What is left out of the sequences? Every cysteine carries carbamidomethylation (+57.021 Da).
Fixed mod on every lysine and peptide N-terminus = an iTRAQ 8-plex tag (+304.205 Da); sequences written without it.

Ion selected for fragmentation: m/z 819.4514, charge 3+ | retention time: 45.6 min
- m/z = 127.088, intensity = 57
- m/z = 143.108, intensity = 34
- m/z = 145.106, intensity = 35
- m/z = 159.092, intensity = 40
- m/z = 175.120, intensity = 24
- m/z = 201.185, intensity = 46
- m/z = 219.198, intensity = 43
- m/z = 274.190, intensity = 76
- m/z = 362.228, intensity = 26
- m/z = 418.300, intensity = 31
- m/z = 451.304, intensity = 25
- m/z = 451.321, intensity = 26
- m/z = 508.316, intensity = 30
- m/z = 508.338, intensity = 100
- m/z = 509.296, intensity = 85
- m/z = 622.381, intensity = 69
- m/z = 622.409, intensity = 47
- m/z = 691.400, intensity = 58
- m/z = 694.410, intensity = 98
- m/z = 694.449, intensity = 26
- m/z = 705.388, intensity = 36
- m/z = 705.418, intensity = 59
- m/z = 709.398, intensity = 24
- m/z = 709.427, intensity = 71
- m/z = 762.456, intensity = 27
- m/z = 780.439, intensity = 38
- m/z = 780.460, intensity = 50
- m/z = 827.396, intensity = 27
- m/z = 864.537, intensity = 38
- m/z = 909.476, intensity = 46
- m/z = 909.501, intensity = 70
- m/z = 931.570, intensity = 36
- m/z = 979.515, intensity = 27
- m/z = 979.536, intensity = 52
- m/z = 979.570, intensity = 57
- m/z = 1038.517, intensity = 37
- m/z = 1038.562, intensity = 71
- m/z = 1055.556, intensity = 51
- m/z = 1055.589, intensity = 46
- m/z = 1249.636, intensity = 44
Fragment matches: 274.190 -> y(2); 705.418 -> b(4); 931.570 -> b(6); 418.300 -> b(1); 827.396 -> y(7); 175.120 -> y(1)
Sequences that fit:
  LSAELLLGQLSAEHTEADVR, probability 90%
Modified residues: only the fixed ones; Formula: C99[13C]7H178N29[15N]O36; Monoisotopic mass: 2455.3225 Da; Explained intensity: 13%; Bond coverage: 6 of 19; From protein: PPM-type phosphatase domain-containing protein (TAB1, A0ABI7YGT7)

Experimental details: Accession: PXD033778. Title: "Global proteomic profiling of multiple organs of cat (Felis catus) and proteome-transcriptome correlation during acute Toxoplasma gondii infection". The sample is from Felis catus. Conditions of this sample: time: 7 days post-infection. Protease: trypsin. The experiment used TripleTOF 5600 as its mass spectrometer.